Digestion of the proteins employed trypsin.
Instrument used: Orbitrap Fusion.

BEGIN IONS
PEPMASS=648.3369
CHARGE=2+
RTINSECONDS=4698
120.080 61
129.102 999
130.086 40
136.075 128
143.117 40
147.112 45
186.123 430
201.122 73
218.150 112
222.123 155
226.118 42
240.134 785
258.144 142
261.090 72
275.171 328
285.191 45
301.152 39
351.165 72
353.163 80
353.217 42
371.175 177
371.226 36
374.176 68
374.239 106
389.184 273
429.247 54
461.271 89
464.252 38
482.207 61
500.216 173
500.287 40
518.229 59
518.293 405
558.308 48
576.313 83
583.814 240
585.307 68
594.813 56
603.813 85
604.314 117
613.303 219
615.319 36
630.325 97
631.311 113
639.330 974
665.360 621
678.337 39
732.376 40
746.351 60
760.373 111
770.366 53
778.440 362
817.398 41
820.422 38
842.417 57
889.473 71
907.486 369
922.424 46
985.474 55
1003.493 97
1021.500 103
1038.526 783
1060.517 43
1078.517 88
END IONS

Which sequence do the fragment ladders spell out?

Neutral mass 1294.659 Da (precursor m/z 648.3369, 2+).

Here is the y series, read from the C-terminus and starting from water plus a proton (19.018):
y2 218.150: +199.132 = possibly A + K (order not shown)
y3 275.171: +57.021 = G
y4 374.239: +99.068 = V
y5 461.271: +87.032 = S
y6 518.293: +57.022 = G
y7 665.360: +147.067 = F
y8 778.440: +113.080 = L/I
y9 907.486: +129.046 = E
y10 1038.526: +131.040 = M
The gap from the last y ion to the whole peptide (MH+) is 257.14, which corresponds to possibly E + K, or R + T (order not shown)

With a proton (1.007) as the starting point, the b ladder from the N-terminus reads:
b2 258.144: +257.137 = possibly E + K, or R + T (order not shown)
b3 389.184: +131.040 = M
b4 518.229: +129.045 = E
b5 631.311: +113.082 = L/I
b ion 922.424: +291.113 = possibly Q + Y (order not shown)
b ion 1021.500: +99.076 = V
b ion 1078.517: +57.017 = G
Last b ion to MH+ minus water: 199.14 = possibly A + K (order not shown)

These steps get as far as [257.137 Da]MELFGSVG[199.132 Da], leaving the gaps open. I and L are not distinguished.

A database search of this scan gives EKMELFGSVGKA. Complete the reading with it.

Gap 257.137 -> EK (257.138)
Gap 199.132 -> KA (199.132)
Whole peptide: calculated 1294.659 Da, measured 1294.659.

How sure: 0.99
Ions assigned:
imm F	120.080
internal GK	186.123
y2-NH3	201.122
y2	218.150
b2-H2O	240.134
b2	258.144
internal ME	261.090
y3	275.171
internal VGK	285.191
internal GSVG	301.152
b3-H2O	371.175
internal MEL	374.176
y4	374.239
b3	389.184
y5	461.271
b4-H2O	500.216
y6-H2O	500.287
b4	518.229
y6	518.293
y11^2	583.814
b11^2	603.813
b11^2+i	604.314
b5-H2O	613.303
b5	631.311
precursor-H2O^2	639.330
y7	665.360
b6-H2O	760.373
y8	778.440
y9-H2O	889.473
y9	907.486
b8	922.424
b9-H2O	1003.493
b9	1021.500
y10	1038.526
b10-H2O	1060.517
b10	1078.517